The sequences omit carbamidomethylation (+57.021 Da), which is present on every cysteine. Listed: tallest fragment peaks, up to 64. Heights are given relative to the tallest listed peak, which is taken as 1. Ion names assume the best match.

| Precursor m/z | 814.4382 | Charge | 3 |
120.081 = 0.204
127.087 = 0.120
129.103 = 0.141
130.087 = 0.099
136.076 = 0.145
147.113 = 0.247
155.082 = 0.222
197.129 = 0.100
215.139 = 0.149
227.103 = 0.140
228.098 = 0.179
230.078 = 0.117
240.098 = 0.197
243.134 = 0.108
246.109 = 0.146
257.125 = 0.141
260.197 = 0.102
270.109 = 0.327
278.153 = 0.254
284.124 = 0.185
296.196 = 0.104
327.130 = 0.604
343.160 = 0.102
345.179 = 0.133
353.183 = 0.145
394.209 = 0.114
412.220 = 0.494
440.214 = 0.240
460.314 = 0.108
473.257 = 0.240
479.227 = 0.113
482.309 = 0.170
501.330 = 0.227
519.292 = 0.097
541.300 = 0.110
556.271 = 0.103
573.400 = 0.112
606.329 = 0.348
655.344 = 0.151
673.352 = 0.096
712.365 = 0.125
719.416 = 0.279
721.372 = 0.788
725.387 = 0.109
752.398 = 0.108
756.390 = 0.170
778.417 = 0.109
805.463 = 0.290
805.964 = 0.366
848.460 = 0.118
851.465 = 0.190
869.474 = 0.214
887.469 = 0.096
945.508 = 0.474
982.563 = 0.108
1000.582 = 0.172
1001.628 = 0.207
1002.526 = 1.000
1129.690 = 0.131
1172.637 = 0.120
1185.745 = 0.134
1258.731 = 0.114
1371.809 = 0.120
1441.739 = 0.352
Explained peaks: PG-CO internal 127.087, y1-H2O 129.103, y1-NH3 130.087, y1 147.113, PG internal 155.082, TL-H2O internal 197.129, TL internal 215.139, PE internal 227.103, b3-H2O 228.098, GDG internal 230.078, EI internal 243.134, b3 246.109, PGD internal 270.109, y2 278.153, GPE internal 284.124, PGDG internal 327.130, GDGI internal 343.160, b4 345.179, PGDGI internal 440.214, y9(2+) 473.257, y5 519.292, b6-H2O 556.271, y6 606.329, b7-H2O 655.344, b7 673.352, y15-H2O(2+) 712.365, y7 719.416, y15(2+) 721.372, b8-H2O 756.390, y8 848.460, b9-H2O 869.474, y9 945.508, b10-H2O 982.563, y10 1002.526, y12 1172.637, y15 1441.739
Call: SSAVQTVTLIPGDGIGPEISAAVMK (confidence 99%)
Mods: none; Molecular formula: C106H181N27O36S; Calculated monoisotopic mass: 2440.2883 Da; Precursor error: +1.8 ppm; Explained intensity: 64%; Bonds covered: 13 of 24; Measured neutral mass: 2440.293 Da; Specificity: one end was not made by the enzyme

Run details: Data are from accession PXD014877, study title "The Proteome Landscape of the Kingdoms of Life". Recorded for this sample: organism: Gallus gallus; fraction: high-pH fraction 7. Enzymatic digestion was performed using trypsin. Spectra from Q Exactive, fragmentation method HCD.